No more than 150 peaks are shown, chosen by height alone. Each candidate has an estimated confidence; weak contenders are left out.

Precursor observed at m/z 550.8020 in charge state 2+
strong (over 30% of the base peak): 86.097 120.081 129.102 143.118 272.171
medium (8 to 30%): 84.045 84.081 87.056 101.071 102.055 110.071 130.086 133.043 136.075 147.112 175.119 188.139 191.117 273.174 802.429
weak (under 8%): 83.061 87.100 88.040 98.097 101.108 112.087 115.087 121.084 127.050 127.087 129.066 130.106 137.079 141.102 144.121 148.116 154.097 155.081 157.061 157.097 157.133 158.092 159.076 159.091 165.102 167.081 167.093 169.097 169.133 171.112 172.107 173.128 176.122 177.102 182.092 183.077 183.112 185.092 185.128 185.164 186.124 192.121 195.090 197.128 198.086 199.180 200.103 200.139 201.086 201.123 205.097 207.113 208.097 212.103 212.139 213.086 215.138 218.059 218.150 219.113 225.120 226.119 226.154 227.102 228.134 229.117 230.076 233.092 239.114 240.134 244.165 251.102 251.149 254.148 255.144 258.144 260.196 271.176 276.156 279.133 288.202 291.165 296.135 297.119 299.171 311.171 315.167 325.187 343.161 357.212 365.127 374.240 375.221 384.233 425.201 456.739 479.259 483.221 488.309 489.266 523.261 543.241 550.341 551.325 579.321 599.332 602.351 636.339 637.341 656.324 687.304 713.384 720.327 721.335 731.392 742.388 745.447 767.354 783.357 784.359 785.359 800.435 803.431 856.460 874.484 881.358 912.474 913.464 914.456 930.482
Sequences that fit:
1) [Carbamidomethyl]-LQAEIDNIK [moderate]
Explained peaks:
84.045 imm E-H2O
84.081 imm K-NH3
86.097 imm L/I
87.056 imm N
87.100 imm L/I iso1
88.040 imm D
101.071 imm Q
101.108 imm K
102.055 imm E
129.102 y1-H2O
130.086 y1-NH3
130.106 y1-H2O iso1
143.118 a1
144.121 a1 iso1
147.112 y1
148.116 y1 iso1
171.112 b1
260.196 y2
271.176 a2
299.171 b2
343.161 IDN internal
357.212 y3-NH3
374.240 y3
456.739 y8-H2O²⁺
489.266 y4
602.351 y5
713.384 y6-H2O
731.392 y6
802.429 y7
803.431 y7 iso1
912.474 y8-H2O
913.464 y8-NH3
930.482 y8

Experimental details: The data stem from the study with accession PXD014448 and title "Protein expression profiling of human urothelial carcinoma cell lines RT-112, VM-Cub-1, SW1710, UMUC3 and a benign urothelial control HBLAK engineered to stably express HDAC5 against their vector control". organism=Homo sapiens. The study examines how stable lentiviral overexpression of HDAC5 changes the proteome of four urothelial carcinoma cell lines (RT112, VM-Cub-1, SW1710, UM-UC-3), each compared with its vector-only control. A benign immortalized urothelial cell line (HBLAK) with vector only was included as a non-cancerous reference. The sample: strain: VM-CUB-1; material: cultured cells; genotype: HDAC5 overexpression (lentiviral); health: urothelial carcinoma; medium: DMEM GlutaMAX with 10% fetal calf serum. Protein digestion was performed with trypsin. Instrument and fragmentation method: Q Exactive, HCD.